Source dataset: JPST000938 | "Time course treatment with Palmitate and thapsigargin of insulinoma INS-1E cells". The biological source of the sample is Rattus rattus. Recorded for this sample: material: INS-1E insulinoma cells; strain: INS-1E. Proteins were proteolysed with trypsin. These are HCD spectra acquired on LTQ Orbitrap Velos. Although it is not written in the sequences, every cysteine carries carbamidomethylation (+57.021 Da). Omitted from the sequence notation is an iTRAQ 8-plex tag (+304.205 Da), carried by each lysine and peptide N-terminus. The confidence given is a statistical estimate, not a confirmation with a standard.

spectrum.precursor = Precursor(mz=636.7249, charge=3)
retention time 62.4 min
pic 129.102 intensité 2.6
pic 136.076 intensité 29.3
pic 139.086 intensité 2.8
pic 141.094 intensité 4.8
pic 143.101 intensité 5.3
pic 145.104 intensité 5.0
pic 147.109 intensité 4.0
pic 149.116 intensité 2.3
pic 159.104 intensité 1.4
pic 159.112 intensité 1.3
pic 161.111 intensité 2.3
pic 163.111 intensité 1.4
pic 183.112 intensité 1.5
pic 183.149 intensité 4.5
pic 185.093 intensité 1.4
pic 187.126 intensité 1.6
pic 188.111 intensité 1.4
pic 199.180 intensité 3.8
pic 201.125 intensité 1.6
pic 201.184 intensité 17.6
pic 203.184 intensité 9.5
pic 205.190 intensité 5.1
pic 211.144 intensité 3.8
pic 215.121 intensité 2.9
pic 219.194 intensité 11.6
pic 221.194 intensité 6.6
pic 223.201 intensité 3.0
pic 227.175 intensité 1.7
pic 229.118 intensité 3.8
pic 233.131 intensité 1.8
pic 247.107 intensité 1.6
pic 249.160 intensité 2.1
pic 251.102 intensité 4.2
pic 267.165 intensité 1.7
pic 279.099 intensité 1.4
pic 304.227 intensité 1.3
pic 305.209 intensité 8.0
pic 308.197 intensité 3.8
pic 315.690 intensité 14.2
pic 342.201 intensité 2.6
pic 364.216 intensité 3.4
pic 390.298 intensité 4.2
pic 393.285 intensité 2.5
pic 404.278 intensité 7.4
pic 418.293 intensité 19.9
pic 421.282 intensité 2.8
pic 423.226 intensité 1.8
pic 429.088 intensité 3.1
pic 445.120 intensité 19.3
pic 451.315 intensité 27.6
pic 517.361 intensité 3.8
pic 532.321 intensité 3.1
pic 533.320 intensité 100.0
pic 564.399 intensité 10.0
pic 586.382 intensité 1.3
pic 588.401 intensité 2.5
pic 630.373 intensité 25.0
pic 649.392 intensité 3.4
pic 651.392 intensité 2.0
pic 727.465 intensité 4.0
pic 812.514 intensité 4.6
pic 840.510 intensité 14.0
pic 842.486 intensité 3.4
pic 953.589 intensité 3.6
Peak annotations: y1 +K = 451.315 | y2 +L = 564.399 | y3 +Y = 727.465 | y4 +D = 842.486 | b1 +I = 418.293 | b2 +D = 533.320 | b3 +P = 630.373 | b5 +PL = 840.510 | b6 +I = 953.589 | a1 = 390.298 | a5 = 812.514 | internal-PL-CO = 183.149 | internal-LI-CO = 199.180 | internal-ID-CO = 201.125 | internal-PL = 211.144 | internal-LI = 227.175 | internal-ID = 229.118 | internal-DY-CO = 251.102 | internal-DY = 279.099 | internal-PPL = 308.197 | internal-IID = 342.201 | internal-PPLI = 421.282 | internal-DPPL = 423.226 | internal-PPLIID = 649.392 | immonium Y = 136.076 | intact tag = 305.209
Call: IDPPLIIDYLK, probability 99%
Modifications: only the fixed ones; Chemical formula: C77[13C]14H150N18[15N]2O23; Theoretical neutral mass: 1907.1593 Da; Share of listed intensity explained: 64%; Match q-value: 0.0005; Source protein: Poly [ADP-ribose] polymerase (Parp14, F1LZ05); Measured neutral mass: 1907.153 Da; Residues whose order the peaks leave open: P4-L5